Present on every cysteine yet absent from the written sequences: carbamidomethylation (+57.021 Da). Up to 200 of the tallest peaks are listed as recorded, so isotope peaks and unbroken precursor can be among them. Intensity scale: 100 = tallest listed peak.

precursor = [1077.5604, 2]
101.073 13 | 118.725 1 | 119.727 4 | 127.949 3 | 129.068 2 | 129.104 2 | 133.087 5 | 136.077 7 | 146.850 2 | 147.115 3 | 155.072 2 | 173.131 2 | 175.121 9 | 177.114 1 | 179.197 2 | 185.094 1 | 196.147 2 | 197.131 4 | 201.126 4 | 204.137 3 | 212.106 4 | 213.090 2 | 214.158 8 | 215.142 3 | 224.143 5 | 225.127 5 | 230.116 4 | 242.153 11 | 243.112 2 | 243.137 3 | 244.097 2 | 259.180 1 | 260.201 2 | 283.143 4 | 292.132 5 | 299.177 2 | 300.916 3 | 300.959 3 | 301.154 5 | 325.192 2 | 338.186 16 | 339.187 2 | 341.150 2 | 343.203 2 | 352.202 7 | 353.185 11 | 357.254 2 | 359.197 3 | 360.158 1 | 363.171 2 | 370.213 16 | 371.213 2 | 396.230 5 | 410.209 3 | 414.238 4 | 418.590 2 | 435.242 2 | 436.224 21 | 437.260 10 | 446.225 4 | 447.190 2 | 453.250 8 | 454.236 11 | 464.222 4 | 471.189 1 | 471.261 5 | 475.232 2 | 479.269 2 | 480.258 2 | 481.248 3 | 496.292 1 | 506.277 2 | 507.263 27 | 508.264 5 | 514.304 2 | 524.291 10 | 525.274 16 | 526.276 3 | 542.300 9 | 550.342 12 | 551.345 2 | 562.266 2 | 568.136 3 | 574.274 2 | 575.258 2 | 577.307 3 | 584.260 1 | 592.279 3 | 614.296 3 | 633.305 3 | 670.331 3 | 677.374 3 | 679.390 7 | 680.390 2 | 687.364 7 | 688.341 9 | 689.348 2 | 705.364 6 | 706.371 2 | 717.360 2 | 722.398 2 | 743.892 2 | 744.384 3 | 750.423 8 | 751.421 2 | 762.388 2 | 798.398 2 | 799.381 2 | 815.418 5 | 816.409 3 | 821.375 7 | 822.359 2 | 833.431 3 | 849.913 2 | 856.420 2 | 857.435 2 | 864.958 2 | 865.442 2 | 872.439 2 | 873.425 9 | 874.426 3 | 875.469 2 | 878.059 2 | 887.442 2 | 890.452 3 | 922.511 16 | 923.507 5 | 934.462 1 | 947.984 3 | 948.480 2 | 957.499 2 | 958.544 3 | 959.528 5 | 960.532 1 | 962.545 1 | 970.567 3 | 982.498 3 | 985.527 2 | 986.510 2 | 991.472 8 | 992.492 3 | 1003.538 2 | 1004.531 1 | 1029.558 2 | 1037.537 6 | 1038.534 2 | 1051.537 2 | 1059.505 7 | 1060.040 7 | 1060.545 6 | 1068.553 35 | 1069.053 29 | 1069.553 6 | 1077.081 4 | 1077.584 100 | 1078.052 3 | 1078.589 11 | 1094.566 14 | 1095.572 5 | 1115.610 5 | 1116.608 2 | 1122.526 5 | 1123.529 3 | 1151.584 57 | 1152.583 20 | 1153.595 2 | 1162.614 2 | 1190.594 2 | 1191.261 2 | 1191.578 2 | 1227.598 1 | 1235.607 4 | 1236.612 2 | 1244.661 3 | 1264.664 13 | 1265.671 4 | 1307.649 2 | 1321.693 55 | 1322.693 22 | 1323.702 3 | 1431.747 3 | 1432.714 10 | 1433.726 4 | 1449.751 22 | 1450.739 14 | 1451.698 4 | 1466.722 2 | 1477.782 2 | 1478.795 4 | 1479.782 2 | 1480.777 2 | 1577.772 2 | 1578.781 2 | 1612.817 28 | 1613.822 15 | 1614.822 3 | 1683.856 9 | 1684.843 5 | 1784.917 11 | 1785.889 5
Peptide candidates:
  QLQTAYQGLGGDTAAELVYR (prob. 99%)
Modified residues: none
Elemental formula: C94H148N26O32
Precursor error: +14.4 ppm
Matched intensity: 60%
Bonds covered: 17 of 19
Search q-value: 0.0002
Protein match: Rqc2 homolog RqcH (rqcH, A0AAW9JNA7)
Position in protein: 196-215
Organism: Carnobacterium maltaromaticum
Neutral mass: 2153.106 Da
Residues the ladder does not order: Q1-L2, T13-A14
Annotation: a1+ = 101.073, imm(Y) = 136.077, y1+ = 175.121, internal-QT-H2O = 212.106, a2+ = 214.158, internal-EL-CO = 215.142, b2-H2O+ = 224.143, b2-NH3+ = 225.127, internal-QT = 230.116, b2+ = 242.153, internal-EL = 243.137, internal-QTA-H2O = 283.143, internal-YQ = 292.132, internal-QGL = 299.177, internal-QTA = 301.154, internal-LQT-H2O = 325.192, y2+ = 338.186, y2+ M+1 = 339.187, internal-LQT = 343.203, b3-H2O+ = 352.202, b3-NH3+ = 353.185, internal-AYQ = 363.171, b3+ = 370.213, b3+ M+1 = 371.213, internal-LQTA = 414.238, y3+ = 437.260, b4-H2O+ = 453.250, b4-NH3+ = 454.236, internal-QTAY = 464.222, b4+ = 471.261, a5+ = 514.304, b5-H2O+ = 524.291, b5-NH3+ = 525.274, b5-NH3+ M+1 = 526.276, b5+ = 542.300, y4+ = 550.342, y4+ M+1 = 551.345, a6+ = 677.374, y5+ = 679.390, y5+ M+1 = 680.390, b6-NH3+ = 688.341, b6-NH3+ M+1 = 689.348, b6+ = 705.364, b6+ M+1 = 706.371, y6+ = 750.423, y6+ M+1 = 751.421, y15-NH3++ = 798.398, b7-H2O+ = 815.418, b7+ = 833.431, b8-H2O+ = 872.439, b8-NH3+ = 873.425, b8-NH3+ M+1 = 874.426, b8+ = 890.452, y8+ = 922.511, y8+ M+1 = 923.507, y18-H2O++ = 947.984, y18-H2O++ M+1 = 948.480, b9-H2O+ = 985.527, b9-NH3+ = 986.510, b9+ = 1003.538, y9+ = 1037.537, y9+ M+1 = 1038.534, p-H2O++ = 1068.553, p-H2O++ M+1 = 1069.053, p-H2O++ M+2 = 1069.553, y10+ = 1094.566, y10+ M+1 = 1095.572, y11+ = 1151.584, y11+ M+1 = 1152.583, y11+ M+2 = 1153.595, y12+ = 1264.664, y12+ M+1 = 1265.671, y13+ = 1321.693, y13+ M+1 = 1322.693, y13+ M+2 = 1323.702, y14-H2O+ = 1431.747, y14-NH3+ = 1432.714, y14-NH3+ M+1 = 1433.726, y14+ = 1449.751, y15+ = 1612.817, y15+ M+1 = 1613.822, y15+ M+2 = 1614.822, y16+ = 1683.856, y17+ = 1784.917

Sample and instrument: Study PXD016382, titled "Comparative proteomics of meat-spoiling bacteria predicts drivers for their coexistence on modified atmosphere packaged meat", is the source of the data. Sample conditions: material: bacterial cells; medium: meat simulation medium; time: exponential growth phase. Proteins were subjected to digestion with trypsin. Which instrument and fragmentation? Q Exactive HF-X and HCD.